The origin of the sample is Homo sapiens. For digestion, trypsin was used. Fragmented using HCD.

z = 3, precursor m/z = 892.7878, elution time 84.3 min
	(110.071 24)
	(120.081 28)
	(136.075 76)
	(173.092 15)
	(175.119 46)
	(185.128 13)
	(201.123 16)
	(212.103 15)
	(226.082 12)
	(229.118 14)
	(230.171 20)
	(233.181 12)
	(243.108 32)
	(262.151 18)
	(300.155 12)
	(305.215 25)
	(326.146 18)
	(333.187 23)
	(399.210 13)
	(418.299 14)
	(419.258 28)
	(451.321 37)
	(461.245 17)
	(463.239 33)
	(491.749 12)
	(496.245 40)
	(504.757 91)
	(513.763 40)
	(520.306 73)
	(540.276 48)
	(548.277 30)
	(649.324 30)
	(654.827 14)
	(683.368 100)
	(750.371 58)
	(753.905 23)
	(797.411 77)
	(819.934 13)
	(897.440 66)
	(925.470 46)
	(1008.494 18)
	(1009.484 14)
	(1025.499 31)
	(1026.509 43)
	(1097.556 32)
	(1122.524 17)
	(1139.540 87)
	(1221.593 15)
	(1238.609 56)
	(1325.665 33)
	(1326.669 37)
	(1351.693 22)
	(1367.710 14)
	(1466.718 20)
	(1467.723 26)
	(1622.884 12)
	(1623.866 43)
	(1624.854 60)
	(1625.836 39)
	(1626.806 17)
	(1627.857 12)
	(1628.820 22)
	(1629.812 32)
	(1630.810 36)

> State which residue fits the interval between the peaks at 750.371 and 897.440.
The residue matching the gap of 147.069 is phenylalanine (F), residue mass 147.068.

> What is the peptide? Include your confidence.
(tmtpro)-NTYNQTALDIVNQFTTSQASR
Confidence in the match: 0.99
Alternatives: none close

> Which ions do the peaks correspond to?
b3 = 683.37, y10 = 1139.54, b4 = 797.41, imm. Y = 136.08, b2 = 520.31, y8 = 897.44, y7 = 750.37, y11 = 1238.61, b5 = 925.47, y1 = 175.12, b6 = 1026.51, b9 iso1 = 1326.67, b9 = 1325.67, internal NQ = 243.11, b7 = 1097.56, y9 = 1025.50, y5 = 548.28, y6 = 649.32, imm. F = 120.08, b1 = 419.26, y13 iso1 = 1467.72, cleaved tag = 305.22, y3 = 333.19, y12 = 1351.69, y13 = 1466.72, y2 = 262.15, y4 = 461.25, y10-NH3 = 1122.52, internal LD-CO = 201.12, y11-NH3 = 1221.59, internal TA = 173.09, internal LD = 229.12, b6-NH3 = 1009.48, internal AL = 185.13, internal ALD = 300.16

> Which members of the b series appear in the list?
b1, b2, b3, b4, b5, b6, b7 and b9.